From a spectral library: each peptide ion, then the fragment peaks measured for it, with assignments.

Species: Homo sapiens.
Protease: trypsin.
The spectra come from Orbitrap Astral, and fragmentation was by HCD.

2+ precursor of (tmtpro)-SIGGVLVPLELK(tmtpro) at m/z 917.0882
120.081 20
136.075 10
183.076 8
211.143 8 PL internal
230.169 19
231.111 8
243.135 8 LE internal
297.113 8
301.204 9
304.230 10
305.217 17
340.188 21 PLE internal
362.180 11
392.244 54 b1
451.323 66 y1
457.287 14
479.276 9
494.232 10
504.328 9
505.329 15 b2
540.293 10
564.401 35 y2
611.324 7
619.371 17 b4
647.448 8
690.444 20 a5
692.864 14
693.444 12 y3
718.436 90 b5
733.391 11
743.458 9
746.449 15
778.865 11
786.403 32
802.506 8
803.533 12 a6
828.109 22
831.526 100 b6
867.347 8
869.510 16
871.502 14
891.425 13
902.603 18 a7
903.517 8
903.586 59 y5
909.586 11
912.591 9 b7-H2O
923.478 8
926.009 8
926.164 20
930.594 59 b7
946.296 11
969.842 19
1002.652 22 y6
1006.852 7
1067.059 8
1072.442 9
1086.570 11
1154.111 9
1160.107 9
1175.098 14
1441.947 11 y11
1456.747 8
1676.044 15
Probability correct: 0.99

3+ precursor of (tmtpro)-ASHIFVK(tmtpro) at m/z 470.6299
110.071 90 imm H
116.070 4
120.081 14 imm F
136.077 6
219.149 8
230.170 15
233.177 9
251.152 6 HI internal
265.685 4
271.674 6
277.671 12
278.680 4
286.677 88
291.668 12 b3-H2O²⁺
300.674 100 b3²⁺
315.223 4
342.719 5
343.219 15
348.209 4 b4-H2O²⁺
357.214 16 b4²⁺
376.251 25 b1
396.603 5
412.747 5
430.750 8 b5²⁺
433.271 7
434.741 7
435.287 4 a2
445.271 13 b2-H2O
450.317 4
451.319 61 y1
463.283 86 b2
465.243 8
475.264 4
485.049 4
497.274 5
501.279 4
520.125 6
522.359 8
524.271 12
527.501 4
533.246 4
537.508 6
544.275 7
550.389 28 y2
551.305 4
572.344 12 a3
578.964 4
582.330 16 b3-H2O
589.348 6
589.728 9
600.340 65 b3
609.341 4
626.373 6
628.099 8
635.436 6
637.334 6
697.453 48 y3
707.051 5
713.430 7 b4
746.064 5
810.538 5 y4
883.481 5
995.045 5
1098.062 4
Probability correct: 0.99

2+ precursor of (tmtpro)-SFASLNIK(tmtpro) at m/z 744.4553
120.081 14 imm F
136.076 25
167.085 17
170.091 14
175.120 15
230.170 40
233.175 25
302.171 13
304.214 17
305.211 19 cleaved tag
340.173 14
364.253 15 a1
388.289 23
392.246 15 b1
433.271 20
444.269 15
451.320 69 y1
468.276 14
481.220 18
493.308 19
511.318 21 a2
525.254 16
539.313 32 b2
548.378 55
549.276 12
564.403 45 y2
576.265 18
581.301 17
612.381 47
627.031 17
659.408 15
663.446 14
668.393 26
678.445 12 y3
682.404 12
708.400 14
723.401 23
735.072 85
739.905 21
791.526 15 y4
792.452 12 b5-H2O
796.451 15
798.397 12
841.421 21
850.992 18
878.562 32 y5
898.440 15
917.539 16
924.509 100 b6
1009.601 21
1013.486 24
1013.611 15
1016.491 17
1027.527 13
1029.580 17
1252.115 25
1269.690 20
1310.756 21
1312.767 15
1315.660 27
1325.778 13
1326.766 69
1331.772 44
1333.788 62
Probability correct: 0.99

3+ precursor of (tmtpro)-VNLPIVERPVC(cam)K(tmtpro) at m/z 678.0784
175.119 8
179.169 12
200.138 13
211.144 10
230.170 9
233.180 17
305.213 32 cleaved tag
316.206 21
323.223 9
376.288 16 a1
388.286 11
404.282 21 b1
425.248 9
451.318 9 y1
473.774 14 y5-NH3²⁺
482.286 7 y5²⁺
518.326 31 b2
562.276 7
570.828 17
603.416 14 a3
610.398 9
611.350 8 y2
613.384 21 b8²⁺
631.406 36 b3
645.354 9
645.823 12
672.084 11 parent-H2O³⁺
672.404 19 parent-NH3³⁺
681.375 8
692.049 9
761.398 9
794.769 8
800.463 19
806.456 10 y11-NH3²⁺
807.467 48 y4
814.975 29 y11²⁺
841.560 9 b5
864.514 13
914.991 8
930.043 17
936.045 31
938.049 100
940.618 8 b6
946.553 7 y5-NH3
952.546 9
1009.547 9
1075.591 8 y6-NH3
1122.610 11
1196.644 9
1198.661 8
1199.667 22
1226.728 8
1401.819 51 y9
1470.821 7
1514.917 8 y10
1645.933 14
1700.928 12
1704.963 11
1709.949 33
1711.948 13
1717.971 83
1722.005 37
1723.982 26
1745.971 17
Probability correct: 0.90
Other contenders: (tmtpro)-VNLPLVERPVC(cam)K(tmtpro)	0.10

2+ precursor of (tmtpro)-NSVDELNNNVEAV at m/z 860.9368
110.071 18
118.086 19 y1
152.070 9
184.071 18
185.277 10
201.099 17
214.122 9
229.093 53
271.666 12
280.181 16
283.139 11
294.107 9
303.181 19
305.213 14 cleaved tag
309.081 14
314.163 10
323.231 9
325.149 9
326.110 12
338.143 12
358.173 13
418.251 9
453.208 10
456.268 18
473.249 9
479.207 9
506.293 42
538.756 14
545.204 11
564.283 37
577.362 13 a3
587.251 9
587.285 15
598.794 10
605.354 27 b3
609.400 9
621.802 19
630.305 47
642.287 15
644.310 11
653.289 9
670.840 22
684.267 22
684.311 8
701.498 9
702.365 17 b4-H2O
720.381 72 b4
740.843 9
758.366 15
771.370 10
773.520 9
849.423 100 b5
851.933 13 parent-H2O²⁺
934.525 31
947.128 15
962.507 62 b6
1076.552 22 b7
1190.607 17
1219.606 8
1242.575 31
1264.606 12
1304.633 21 b9
1350.772 9
1474.667 15
Probability correct: 0.99

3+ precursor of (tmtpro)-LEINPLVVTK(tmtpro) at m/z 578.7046
158.091 4
171.150 5
183.149 25
211.146 5
228.135 9 IN internal
230.170 7
241.170 3
247.076 3
274.693 8
278.677 4
305.212 5 cleaved tag
310.216 3
311.213 3
351.218 3
386.220 5
387.738 13
416.285 4
418.301 15 b1
431.735 5
436.260 7
451.322 49 y1
452.222 6
452.291 5
477.237 4
484.294 4
492.804 4
505.332 4
519.800 6
542.342 8
543.061 9
544.315 3
547.341 19 b2
552.366 32 y2
611.349 9
644.361 3
651.434 24 y3
660.421 27 b3
663.368 19
664.677 8
667.382 4
677.717 15
711.891 6
717.449 5
726.418 6
750.501 21 y4
756.473 3
773.464 8
774.468 100 b4
815.164 5
817.496 3
818.602 17
826.765 6
828.911 12
840.457 4
843.281 14
861.343 10
861.967 5
883.473 11
912.782 10
936.519 3
984.599 9 b6
1161.650 3
1337.657 4
1506.769 4
Probability correct: 0.99